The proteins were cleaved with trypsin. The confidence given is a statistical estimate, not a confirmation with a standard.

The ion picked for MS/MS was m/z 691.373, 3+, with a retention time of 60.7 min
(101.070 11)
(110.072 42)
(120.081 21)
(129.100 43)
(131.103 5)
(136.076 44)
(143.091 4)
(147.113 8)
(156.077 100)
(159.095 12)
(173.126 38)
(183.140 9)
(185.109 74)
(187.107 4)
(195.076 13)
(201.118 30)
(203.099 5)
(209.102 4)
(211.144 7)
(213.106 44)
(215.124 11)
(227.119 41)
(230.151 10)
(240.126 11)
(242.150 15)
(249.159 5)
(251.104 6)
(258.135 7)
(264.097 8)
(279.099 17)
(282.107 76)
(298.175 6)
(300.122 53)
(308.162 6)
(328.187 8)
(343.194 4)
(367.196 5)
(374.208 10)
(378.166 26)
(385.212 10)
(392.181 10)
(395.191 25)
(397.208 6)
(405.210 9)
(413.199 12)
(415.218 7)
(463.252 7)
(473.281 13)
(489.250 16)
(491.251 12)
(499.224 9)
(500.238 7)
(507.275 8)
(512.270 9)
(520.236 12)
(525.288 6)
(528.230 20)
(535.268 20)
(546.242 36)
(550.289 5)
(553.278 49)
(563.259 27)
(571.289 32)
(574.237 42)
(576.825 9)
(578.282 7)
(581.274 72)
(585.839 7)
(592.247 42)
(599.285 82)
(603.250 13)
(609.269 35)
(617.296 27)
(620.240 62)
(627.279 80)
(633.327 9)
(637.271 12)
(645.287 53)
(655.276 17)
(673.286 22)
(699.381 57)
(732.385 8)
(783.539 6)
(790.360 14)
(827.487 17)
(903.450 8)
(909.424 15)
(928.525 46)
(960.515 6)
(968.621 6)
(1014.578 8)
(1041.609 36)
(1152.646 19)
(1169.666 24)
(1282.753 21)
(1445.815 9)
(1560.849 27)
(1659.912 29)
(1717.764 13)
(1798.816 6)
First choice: DPSLVDYIQITKPIYVAH [99%]
PTMs: none
Calculated monoisotopic mass: 2071.0990 Da
Explained intensity: 37%
Bond coverage: 12 of 17
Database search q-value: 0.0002
Neutral mass: 2071.097 Da
Order not fixed by the main ion series: D1-S3, P13-I14, Y15-A17
Peak annotations: {"Q immonium": 101.070, "H immonium": 110.072, "Y immonium": 136.076, "y1": 156.077, "b2-H2O": 195.076, "y2-H2O": 209.102, "b3-H2O": 282.107, "int PSL": 298.175, "b3": 300.122, "int LVD": 328.187, "int PIY": 374.208, "int VDY": 378.166, "int DYI": 392.181, "b4-H2O": 395.191, "b4": 413.199, "int SLVD": 415.218, "y4": 489.250, "int LVDY": 491.251, "b5": 512.270, "int DYIQ": 520.236, "y10-NH3 2+": 576.825, "y6": 699.381, "b7": 790.360, "y7": 827.487, "b8": 903.450, "y8": 928.525, "y9": 1041.609, "y10-NH3": 1152.646, "y10": 1169.666, "y11": 1282.753, "y12": 1445.815, "y13": 1560.849, "y14": 1659.912}